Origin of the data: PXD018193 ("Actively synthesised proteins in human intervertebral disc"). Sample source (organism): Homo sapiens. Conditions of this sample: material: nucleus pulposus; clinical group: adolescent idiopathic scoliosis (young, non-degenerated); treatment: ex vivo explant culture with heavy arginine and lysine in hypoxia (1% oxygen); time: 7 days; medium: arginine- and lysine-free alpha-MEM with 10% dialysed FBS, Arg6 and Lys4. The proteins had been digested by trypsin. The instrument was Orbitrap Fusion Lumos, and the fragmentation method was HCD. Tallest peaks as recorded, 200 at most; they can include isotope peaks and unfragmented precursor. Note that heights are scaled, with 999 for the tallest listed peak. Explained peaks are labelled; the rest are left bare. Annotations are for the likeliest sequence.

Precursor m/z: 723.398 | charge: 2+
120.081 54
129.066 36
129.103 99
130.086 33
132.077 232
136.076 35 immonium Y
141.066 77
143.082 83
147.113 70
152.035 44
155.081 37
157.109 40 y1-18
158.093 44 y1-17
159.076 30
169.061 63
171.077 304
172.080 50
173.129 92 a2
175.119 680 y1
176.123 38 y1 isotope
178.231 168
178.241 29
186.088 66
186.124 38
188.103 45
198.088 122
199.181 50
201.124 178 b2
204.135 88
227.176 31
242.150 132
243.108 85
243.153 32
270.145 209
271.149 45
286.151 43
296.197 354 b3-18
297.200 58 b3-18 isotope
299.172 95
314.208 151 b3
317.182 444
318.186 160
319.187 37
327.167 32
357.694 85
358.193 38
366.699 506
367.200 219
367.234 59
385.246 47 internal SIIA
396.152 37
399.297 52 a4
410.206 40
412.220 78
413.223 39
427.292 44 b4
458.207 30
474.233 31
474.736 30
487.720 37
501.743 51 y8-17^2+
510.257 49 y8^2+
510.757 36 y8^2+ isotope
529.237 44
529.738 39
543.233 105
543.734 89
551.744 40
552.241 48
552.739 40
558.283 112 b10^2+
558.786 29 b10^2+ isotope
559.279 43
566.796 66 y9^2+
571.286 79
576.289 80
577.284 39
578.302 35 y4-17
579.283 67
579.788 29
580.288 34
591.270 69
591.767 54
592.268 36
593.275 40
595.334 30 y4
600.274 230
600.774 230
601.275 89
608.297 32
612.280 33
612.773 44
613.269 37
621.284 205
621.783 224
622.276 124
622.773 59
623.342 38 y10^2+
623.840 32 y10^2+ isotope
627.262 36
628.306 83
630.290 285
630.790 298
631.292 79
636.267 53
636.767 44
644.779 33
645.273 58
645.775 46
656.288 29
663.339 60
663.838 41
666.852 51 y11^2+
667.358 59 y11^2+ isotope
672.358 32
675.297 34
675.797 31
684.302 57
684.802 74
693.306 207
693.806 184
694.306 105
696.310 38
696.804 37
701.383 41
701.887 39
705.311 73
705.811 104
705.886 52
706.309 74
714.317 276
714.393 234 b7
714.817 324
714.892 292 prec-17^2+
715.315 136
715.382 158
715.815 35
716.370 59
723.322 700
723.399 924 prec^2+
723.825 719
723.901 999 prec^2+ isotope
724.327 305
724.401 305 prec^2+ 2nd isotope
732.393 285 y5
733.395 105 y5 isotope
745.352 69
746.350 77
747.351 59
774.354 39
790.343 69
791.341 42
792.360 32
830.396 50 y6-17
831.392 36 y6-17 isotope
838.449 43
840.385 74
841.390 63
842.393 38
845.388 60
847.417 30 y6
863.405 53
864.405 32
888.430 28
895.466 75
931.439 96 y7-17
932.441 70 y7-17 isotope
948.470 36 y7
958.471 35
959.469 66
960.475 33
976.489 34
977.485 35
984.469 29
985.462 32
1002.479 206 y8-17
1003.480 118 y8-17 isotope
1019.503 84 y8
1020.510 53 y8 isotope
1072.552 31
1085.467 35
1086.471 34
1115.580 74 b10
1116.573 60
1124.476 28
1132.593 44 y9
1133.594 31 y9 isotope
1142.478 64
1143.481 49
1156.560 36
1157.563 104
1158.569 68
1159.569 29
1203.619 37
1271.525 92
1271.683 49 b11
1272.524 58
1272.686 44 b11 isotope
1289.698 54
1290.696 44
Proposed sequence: LSIIATDHTYRR (very strong)
Mods: none; Formula: C63H104N20O19; Monoisotopic mass: 1444.7787 Da; Share of listed intensity explained: 32%; Cleavages seen: 10 of 11; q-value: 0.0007; Source protein: Collagen alpha-1(VI) chain (COL6A1, P12109); Protein's organism: Homo sapiens